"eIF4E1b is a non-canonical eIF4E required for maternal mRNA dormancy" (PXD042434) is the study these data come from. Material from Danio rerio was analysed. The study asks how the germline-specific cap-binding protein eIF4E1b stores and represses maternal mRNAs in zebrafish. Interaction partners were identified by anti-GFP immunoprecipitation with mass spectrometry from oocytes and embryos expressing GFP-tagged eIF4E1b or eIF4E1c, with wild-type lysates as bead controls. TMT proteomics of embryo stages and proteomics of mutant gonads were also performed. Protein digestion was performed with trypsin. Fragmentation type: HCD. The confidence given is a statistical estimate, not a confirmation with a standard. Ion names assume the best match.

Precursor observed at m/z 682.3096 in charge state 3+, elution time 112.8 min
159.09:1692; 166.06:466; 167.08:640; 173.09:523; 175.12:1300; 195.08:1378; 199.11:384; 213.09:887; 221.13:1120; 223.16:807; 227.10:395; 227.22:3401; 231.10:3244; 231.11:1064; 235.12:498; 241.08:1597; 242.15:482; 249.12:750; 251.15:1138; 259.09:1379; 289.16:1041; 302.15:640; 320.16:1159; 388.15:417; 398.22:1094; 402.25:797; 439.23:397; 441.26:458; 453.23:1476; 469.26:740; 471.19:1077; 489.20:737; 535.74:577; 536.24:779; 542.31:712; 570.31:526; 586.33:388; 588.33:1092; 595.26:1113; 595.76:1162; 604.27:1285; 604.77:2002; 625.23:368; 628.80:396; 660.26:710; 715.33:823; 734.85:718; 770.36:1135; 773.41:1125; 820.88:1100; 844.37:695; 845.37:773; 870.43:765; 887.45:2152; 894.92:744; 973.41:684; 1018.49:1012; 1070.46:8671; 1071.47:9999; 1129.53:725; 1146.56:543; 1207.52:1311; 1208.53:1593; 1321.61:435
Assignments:
y1+	175.12
y3+	453.23
y5+	715.33
y6+	844.37
y7+	973.41
y8+	1070.46
y8++	535.74
y9+	1207.52
y9++	604.27
b2+	259.09
y9-H2O++	595.26
b2-H2O+	241.08
b3-H2O+	388.15
b4-H2O+	489.20
a2+	231.10
int(FTA-H2O)	302.15
int(FTA)	320.16
int(FLH)	398.22
int(AFLH)	469.26
y9-H2O++ isotope	595.76
y8+ isotope	1071.47
y9+ isotope	1208.53
Candidates:
#1 EEFTAFLHPEEFDFMR, confident
Molecular formula: C95H129N21O28S
Error: +1.6 ppm
Intensity explained: 53%
Backbone bonds with an ion: 8 of 15
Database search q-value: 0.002
From protein: Reticulocalbin 3, EF-hand calcium binding domain (rcn3, Q6IQR6)
Taxon: Danio rerio
Precursor neutral mass: 2043.907 Da
Order taken from the database: F3-L7, F12-D13, F14-M15
Probable co-eluting peptide: WDAESAIQQMNGQWLGGR (3+), giving y3+ 289.16, y4+ 402.25, y5+ 588.33, b6+ 660.26, y7+ 773.41, y8+ 887.45, y9+ 1018.49, y10+ 1146.56